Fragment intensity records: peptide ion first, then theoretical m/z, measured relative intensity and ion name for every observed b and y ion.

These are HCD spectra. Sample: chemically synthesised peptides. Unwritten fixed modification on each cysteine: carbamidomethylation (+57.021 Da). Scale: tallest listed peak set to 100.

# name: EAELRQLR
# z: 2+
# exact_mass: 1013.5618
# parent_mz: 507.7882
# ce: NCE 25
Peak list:
- 175.119 (32%) y1
- 288.203 (8%) y2
- 330.130 (4%) b3
- 343.227 (100%) y5++
- 416.262 (14%) y3
- 443.267 (88%) y7++
- 599.315 (6%) b5
- 727.373 (4%) b6
- 840.457 (32%) b7
//

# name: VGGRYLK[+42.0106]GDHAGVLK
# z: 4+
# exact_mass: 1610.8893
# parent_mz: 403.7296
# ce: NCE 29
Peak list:
- 147.113 (38%) y1
- 157.097 (4%) b2
- 260.197 (12%) y2
- 312.695 (10%) y6++
- 370.220 (2%) b4
- 398.719 (4%) y8++
- 416.287 (8%) y4
- 483.772 (5%) y9++
- 485.940 (10%) y13+++
- 487.324 (12%) y5
- 504.948 (100%) y14+++
- 563.294 (2%) b10++
- 598.812 (7%) b11++
- 621.846 (1%) y11++
- 624.383 (6%) y6
- 627.323 (74%) b12++
- 739.410 (2%) y7
- 796.431 (8%) y8
- 966.537 (2%) y9
//

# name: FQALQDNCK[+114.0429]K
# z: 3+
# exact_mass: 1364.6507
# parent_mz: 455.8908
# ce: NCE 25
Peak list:
- 147.113 (14%) y1
- 275.144 (5%) y3++
- 276.134 (100%) b2
- 332.166 (8%) y4++
- 347.171 (59%) b3
- 389.251 (20%) y2
- 389.679 (6%) y5++
- 453.709 (28%) y6++
- 460.255 (35%) b4
- 510.251 (32%) y7++
- 545.769 (76%) y8++
- 549.281 (39%) y3
- 588.314 (7%) b5
- 609.798 (12%) y9++
- 663.324 (27%) y4
- 703.341 (6%) b6
- 778.351 (60%) y5
- 906.410 (32%) y6
- 1019.494 (3%) y7
//

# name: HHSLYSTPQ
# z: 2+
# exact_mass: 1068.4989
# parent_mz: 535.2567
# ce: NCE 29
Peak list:
- 275.125 (41%) b2
- 345.177 (43%) y3
- 362.157 (9%) b3
- 363.172 (16%) b6++
- 432.209 (10%) y4
- 466.727 (4%) y8++
- 475.241 (11%) b4
- 638.305 (37%) b5
- 725.337 (100%) b6
//